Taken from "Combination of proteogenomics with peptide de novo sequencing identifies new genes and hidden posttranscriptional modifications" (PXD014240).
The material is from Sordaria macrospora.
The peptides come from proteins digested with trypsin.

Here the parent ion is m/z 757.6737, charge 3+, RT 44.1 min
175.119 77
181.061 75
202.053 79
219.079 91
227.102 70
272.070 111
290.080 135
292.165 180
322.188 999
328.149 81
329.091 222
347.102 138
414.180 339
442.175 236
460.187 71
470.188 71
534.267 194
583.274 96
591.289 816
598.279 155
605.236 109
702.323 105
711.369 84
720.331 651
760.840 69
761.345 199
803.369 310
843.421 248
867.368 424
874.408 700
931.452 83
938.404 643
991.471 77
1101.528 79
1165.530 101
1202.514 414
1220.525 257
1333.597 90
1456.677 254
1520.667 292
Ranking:
- EC[Carbamidomethyl]GIYKPEEGGIAM[Oxidation]EGPDFR | 0.99
Mods: carbamidomethylation on C2 and oxidation on M14
Calculated mass: 2269.9984 Da
Share of listed intensity explained: 85%
Backbone bonds with an ion: 13 of 19
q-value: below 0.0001
Protein match: Calcium-transporting ATPase (SMACR_08979, A0A8S8ZCD4)
Residues: 758-777
Interpreted peaks:
y1	175.119
internal AM[Oxidation]	219.079
internal PE	227.102
b2-H2O	272.070
b2	290.080
internal YK	292.165
y2	322.188
b3-H2O	329.091
b3	347.102
b4-H2O	442.175
b4	460.187
internal PEEGG	470.188
y4	534.267
y11 2+	583.274
y5	591.289
b5-H2O	605.236
y6-H2O	702.323
y6	720.331
y14 2+	760.840
y7-CH4SO	803.369
y7	867.368
y8-CH4SO	874.408
y8	938.404
y18 2+	991.471
y11-CH4SO	1101.528
y11	1165.530
b11-H2O	1202.514
b11	1220.525
y14-CH4SO	1456.677
y14	1520.667